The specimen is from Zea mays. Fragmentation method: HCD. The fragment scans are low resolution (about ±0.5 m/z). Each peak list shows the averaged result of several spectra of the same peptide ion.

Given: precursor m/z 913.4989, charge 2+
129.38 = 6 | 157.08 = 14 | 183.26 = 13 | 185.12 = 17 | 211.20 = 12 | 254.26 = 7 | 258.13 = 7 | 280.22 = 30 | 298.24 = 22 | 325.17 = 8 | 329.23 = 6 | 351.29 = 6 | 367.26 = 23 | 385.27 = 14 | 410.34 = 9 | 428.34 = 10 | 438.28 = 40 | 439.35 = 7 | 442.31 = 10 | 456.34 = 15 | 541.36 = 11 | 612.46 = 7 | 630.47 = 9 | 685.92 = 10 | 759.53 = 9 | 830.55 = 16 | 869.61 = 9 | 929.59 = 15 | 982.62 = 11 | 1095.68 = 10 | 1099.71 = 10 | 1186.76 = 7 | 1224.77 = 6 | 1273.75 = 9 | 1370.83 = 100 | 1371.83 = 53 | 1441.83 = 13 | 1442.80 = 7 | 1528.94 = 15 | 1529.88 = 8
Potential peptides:
1. SPLSAPSSGIVAEQLIEK, 0.99
Mods: none
Molecular formula: C80H136N20O28
Backbone bonds with an ion: 11 of 17
Residues whose order the peaks leave open: S1-P2, G9-I10, Q14-K18
Peak identities: 157.08: a2 | 185.12: b2 | 258.13: y2-H2O | 280.22: b3-H2O | 298.24: b3 | 367.26: b4-H2O | 385.27: b4 | 428.34: a5 | 438.28: b5-H2O | 439.35: b5-H2O iso1 | 456.34: b5 | 541.36: y10-H2O 2+ | 630.47: y5 | 685.92: y13 2+ | 759.53: y6 | 830.55: y7 | 929.59: y8 | 1099.71: y10 | 1186.76: y11 | 1273.75: y12 | 1370.83: y13 | 1371.83: y13 iso1 | 1441.83: y14 | 1442.80: y14 iso1 | 1528.94: y15 | 1529.88: y15 iso1